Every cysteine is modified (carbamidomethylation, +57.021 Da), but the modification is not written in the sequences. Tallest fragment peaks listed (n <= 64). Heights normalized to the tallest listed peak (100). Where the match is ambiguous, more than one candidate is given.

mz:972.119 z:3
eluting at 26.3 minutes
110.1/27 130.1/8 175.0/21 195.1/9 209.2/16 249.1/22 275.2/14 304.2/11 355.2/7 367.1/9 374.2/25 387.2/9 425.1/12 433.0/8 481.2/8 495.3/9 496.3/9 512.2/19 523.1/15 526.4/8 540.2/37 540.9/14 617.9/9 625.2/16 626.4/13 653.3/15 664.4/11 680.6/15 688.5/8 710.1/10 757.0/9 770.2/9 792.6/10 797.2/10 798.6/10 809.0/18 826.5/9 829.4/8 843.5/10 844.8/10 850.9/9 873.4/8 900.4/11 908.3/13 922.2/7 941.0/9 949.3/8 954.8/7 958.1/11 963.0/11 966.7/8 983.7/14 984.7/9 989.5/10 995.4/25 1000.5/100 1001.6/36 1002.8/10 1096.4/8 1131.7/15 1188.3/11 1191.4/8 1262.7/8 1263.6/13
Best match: CGGAGHIASDCKFQRPGDPQSAQDKAR [probable, 90%]
Mods: only the fixed ones | Formula: C118H188N42O41S2 | Calculated monoisotopic mass: 2913.3359 Da | Bond coverage: 11 of 26 | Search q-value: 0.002 | Protein's organism: Mus musculus | Observed mass: 2913.335 Da | Order not fixed by the main ion series: C1-G3, A4-H6, S9-D10, C11-K12, F13-G17, P19-S21, A22-D24, K25-A26
Ion assignments:
110.1	imm. H
175.0	y1
275.2	b3
374.2	y3
512.2	a6
540.2	b6
653.3	b7
688.5	y6
792.6	y21 3+
850.9	y15 2+
900.4	b17 2+
908.3	b10-H2O or b26-H2O 3+
958.1	b18 2+
995.4	y17 2+
1000.5	y9
1001.6	y9 isotope
1096.4	y19 2+
1131.7	y20 2+
1188.3	y21 2+

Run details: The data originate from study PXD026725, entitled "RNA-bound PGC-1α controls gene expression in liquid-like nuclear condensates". Taxonomy: Mus musculus. Cleaved with trypsin. Fragment tolerance: 0.5 m/z.